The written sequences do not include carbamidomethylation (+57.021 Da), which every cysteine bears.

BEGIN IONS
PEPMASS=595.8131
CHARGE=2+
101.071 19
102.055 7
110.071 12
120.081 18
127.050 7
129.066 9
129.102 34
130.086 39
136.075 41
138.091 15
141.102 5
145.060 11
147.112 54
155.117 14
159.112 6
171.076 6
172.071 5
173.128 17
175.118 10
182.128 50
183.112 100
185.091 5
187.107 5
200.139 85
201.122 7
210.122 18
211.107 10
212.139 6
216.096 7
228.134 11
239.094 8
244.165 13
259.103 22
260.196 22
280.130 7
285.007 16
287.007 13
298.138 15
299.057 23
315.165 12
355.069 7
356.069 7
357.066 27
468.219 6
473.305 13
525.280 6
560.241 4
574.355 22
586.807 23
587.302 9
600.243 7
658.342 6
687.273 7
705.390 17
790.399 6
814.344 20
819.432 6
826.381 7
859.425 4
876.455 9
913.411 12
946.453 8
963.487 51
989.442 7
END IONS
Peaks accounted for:
147.112  y1
260.196  y2
473.305  y4
574.355  y5
705.390  y6
819.432  y7
876.455  y8
963.487  y9
228.134  b2
315.165  b3
129.102  y1-H2O
130.086  y1-NH3
859.425  y8-NH3
946.453  y9-NH3
210.122  b2-H2O
211.107  b2-NH3
298.138  b3-NH3
468.219  b5-H2O
600.243  b6-NH3
814.344  b8-H2O
913.411  b9-H2O
101.071  a1
200.139  a2
586.807  precursor-H2O^2+
587.302  precursor-NH3^2+
127.050  int. SG-H2O
145.060  int. SG
159.112  int. VS-CO
172.071  int. GN
187.107  int. VS
216.096  int. TN
259.103  int. SGN
Peptide matches: {"QVSGNMTNVIK": "secure, 99%"}
Calculated mass: 1189.6125 Da; Share of listed intensity explained: 55%; Bonds covered: 8 of 10; From protein: Did2 protein (DASC09_014410, A0AAV5QHE4); Residues the ladder does not order: Q1-V2, N8-V9

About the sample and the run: The sample material stems from Saccharomycopsis capsularis. Recorded for this sample: strain: Y-17639; genotype: wild type; material: cells; medium: YM agar; time: 24 days; condition: sporulation. The peptides come from proteins digested with trypsin. Analysis was carried out on Q Exactive. Where isotope peaks gave a fragment's charge, it was converted to its singly charged m/z.